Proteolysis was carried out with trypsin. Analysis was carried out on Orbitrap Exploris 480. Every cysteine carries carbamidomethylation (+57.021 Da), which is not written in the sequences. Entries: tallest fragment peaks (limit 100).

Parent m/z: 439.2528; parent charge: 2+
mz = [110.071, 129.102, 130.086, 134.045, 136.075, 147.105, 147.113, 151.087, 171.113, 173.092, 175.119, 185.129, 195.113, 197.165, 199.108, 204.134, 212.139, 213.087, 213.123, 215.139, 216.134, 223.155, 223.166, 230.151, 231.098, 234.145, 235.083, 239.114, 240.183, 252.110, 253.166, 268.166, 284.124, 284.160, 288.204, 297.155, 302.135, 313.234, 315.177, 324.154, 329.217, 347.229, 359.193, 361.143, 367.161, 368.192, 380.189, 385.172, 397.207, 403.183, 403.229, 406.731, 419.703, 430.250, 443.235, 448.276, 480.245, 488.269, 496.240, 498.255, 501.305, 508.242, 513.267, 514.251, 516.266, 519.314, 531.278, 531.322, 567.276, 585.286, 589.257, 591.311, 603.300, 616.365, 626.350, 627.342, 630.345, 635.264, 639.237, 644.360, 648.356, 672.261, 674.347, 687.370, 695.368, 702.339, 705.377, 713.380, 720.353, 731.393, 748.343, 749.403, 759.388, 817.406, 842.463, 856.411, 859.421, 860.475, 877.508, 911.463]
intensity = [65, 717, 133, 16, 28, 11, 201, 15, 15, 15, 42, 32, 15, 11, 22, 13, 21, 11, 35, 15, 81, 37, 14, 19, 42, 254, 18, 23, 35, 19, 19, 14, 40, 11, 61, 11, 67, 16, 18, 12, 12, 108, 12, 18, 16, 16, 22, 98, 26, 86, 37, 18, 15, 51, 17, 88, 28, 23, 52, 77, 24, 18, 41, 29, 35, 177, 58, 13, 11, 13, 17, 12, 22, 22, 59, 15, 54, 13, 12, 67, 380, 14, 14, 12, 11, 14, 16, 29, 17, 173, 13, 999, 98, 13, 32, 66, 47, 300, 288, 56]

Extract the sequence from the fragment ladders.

For precursor m/z 439.2528 and charge 2+: neutral mass 876.491 Da.

y series | from C-terminus | start H2O + H+ (19.018):
y1 147.113: +128.095 = K
y2 234.145: +87.032 = S
y3 347.229: +113.084 = L/I
y4 448.276: +101.047 = T
y5 519.314: +71.038 = A
y6 648.356: +129.042 = E
y7 749.403: +101.047 = T
Mass difference, last y ion to MH+: 128.10 = K

The b series goes from the N-terminus, and its starting value is a proton (1.007):
b2 230.151: +229.144 = perhaps K + T (order unknown)
b3 359.193: +129.042 = E
b5 531.278: +172.085 = perhaps A + T (order unknown)
b6 644.360: +113.082 = L/I
b7 731.393: +87.033 = S
From the last b ion to the whole peptide (MH+, less water): 128.09 = K

The sequence assigned to this spectrum is KTEATLSK, and its computed mass is 876.492 Da. Caveat: nothing in these steps tells L from I.

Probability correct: 0.99
Peak assignments: {"y1-H2O": 129.102, "y1-NH3": 130.086, "y1": 147.113, "internal AT": 173.092, "b2-H2O": 212.139, "internal TE-H2O": 213.087, "b2-NH3": 213.123, "internal TL": 215.139, "y2-H2O": 216.134, "b2": 230.151, "internal TE": 231.098, "y2": 234.145, "internal TEA-H2O": 284.124, "internal TEA": 302.135, "y3-H2O": 329.217, "y3": 347.229, "b3": 359.193, "internal TEAT": 403.183, "precursor-H2O++": 430.250, "y4": 448.276, "y5-H2O": 501.305, "b5-H2O": 513.267, "b5-NH3": 514.251, "y5": 519.314, "b5": 531.278, "a6": 616.365, "b6-H2O": 626.350, "y6-H2O": 630.345, "b6": 644.360, "y6": 648.356, "b7-H2O": 713.380, "b7": 731.393, "y7": 749.403}